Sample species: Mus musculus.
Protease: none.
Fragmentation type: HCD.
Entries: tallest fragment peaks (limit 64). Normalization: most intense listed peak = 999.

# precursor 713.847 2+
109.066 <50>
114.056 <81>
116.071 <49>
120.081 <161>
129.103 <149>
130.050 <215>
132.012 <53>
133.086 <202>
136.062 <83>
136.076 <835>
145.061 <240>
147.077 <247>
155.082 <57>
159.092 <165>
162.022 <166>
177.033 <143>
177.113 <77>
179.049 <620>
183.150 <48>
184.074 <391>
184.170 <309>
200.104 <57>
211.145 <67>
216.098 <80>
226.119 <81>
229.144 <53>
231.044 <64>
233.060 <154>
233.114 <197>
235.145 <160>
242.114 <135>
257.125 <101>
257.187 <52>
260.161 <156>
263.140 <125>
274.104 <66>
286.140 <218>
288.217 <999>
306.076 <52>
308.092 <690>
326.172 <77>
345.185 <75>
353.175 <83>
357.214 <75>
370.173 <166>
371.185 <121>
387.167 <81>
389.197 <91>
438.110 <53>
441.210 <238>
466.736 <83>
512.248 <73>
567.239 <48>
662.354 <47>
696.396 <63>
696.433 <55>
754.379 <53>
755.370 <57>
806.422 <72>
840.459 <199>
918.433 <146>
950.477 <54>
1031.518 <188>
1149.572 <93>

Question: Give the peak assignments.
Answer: 114.056: b1; 136.076: Y immonium; 233.114: y2; 242.114: b2; 370.173: b3; 441.210: b4; 512.248: b5; 755.370: b7; 918.433: b8; 1031.518: b9

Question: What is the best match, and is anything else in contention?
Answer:
  (ac)-AQQAADKYLYVD: 99%

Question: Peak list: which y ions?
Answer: y2.